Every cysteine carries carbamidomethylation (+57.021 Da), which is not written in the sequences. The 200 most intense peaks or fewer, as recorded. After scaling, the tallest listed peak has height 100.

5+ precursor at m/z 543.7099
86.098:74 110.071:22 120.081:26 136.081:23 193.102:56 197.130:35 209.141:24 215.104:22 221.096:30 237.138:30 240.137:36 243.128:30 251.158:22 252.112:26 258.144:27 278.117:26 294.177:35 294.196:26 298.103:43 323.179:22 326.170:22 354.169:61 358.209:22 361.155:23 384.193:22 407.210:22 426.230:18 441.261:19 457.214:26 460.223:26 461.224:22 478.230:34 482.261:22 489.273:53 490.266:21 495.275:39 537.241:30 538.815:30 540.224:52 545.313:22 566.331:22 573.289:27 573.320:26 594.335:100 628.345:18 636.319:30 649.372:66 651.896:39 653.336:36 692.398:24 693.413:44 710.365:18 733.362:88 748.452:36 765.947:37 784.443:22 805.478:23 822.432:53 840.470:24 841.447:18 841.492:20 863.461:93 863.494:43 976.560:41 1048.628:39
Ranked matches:
1) GYGTVIPPQASLVFHVLLIDVHNPK (0.90)
Mods: none
Monoisotopic mass: 2713.4956 Da
Intensity explained: 29%
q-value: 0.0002
From protein: Peptidyl-prolyl cis-trans isomerase FKBP10 (FKBP10, Q96AY3)
Protein positions: 241-265
Peak assignments:
| m/z | ion |
|---|---|
| 86.098 | Imm-L/I |
| 110.071 | Imm-H |
| 120.081 | Imm-F |
| 221.096 | b(2) |
| 240.137 | int(GTV-H2O) |
| 258.144 | int(GTV) |
| 278.117 | b(3) |
| 358.209 | y(3) |
| 361.155 | b(4)-H2O |
| 384.193 | int(PQAS) |
| 460.223 | b(5)-H2O |
| 478.230 | b(5) |
| 495.275 | y(4) |
| 594.335 | y(5) |
| 765.947 | y(13) 2+ |
| 822.432 | y(7) |
| 1048.628 | y(9) |

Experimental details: The sample analysed here came from Homo sapiens. Deep one-shot shotgun proteome profiling of an adult human dermal fibroblast cell line using a two-meter monolithic silica C18 capillary column without prefractionation. Triplicate measurements were merged to build a customised protein database for a project on iPS cells. Protein digestion was performed with trypsin. Tandem mass spectra were obtained on TripleTOF 5600.